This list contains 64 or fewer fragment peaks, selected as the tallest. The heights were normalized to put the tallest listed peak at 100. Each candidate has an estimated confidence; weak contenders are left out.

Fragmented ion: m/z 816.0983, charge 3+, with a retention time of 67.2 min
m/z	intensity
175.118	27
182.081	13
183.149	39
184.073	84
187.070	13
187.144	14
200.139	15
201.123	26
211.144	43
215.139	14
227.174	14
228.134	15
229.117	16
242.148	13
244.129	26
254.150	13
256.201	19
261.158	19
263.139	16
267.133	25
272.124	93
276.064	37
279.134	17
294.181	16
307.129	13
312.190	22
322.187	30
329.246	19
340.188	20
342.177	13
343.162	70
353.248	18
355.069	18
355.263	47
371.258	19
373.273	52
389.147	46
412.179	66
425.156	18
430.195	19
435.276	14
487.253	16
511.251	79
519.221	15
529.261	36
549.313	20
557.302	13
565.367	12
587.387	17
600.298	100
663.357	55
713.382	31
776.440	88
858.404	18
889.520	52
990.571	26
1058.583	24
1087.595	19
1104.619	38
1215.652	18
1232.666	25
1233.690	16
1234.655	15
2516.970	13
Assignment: (+57.02)-VDASVALLC(+57.02)DIQNTIINNLFR (moderate)
Peak labels:
y1 175.12
y2 322.19
y3 435.28
y4 549.31
y5 663.36
y6 776.44
y7 889.52
y8 990.57
y9 1104.62
y10 1232.67
b2 272.12
b3 343.16
b4 430.20
b5 529.26
b6 600.30
b7 713.38
y9-NH3 1087.60
y10-NH3 1215.65
b4-H2O 412.18
b5-H2O 511.25
a2 244.13
int(DA) 187.07
int(TI-CO) 187.14
int(IN-CO) 200.14
int(DI-CO) 201.12
int(TI) 215.14
int(LL) 227.17
int(IN) 228.13
int(DI) 229.12
int(IQ) 242.15
int(LF) 261.16
int(C(+57.02)D) 276.06
int(INN) 342.18
int(LC(+57.02)D) 389.15

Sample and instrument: Cleavage enzyme: trypsin. How were the ions fragmented? By HCD.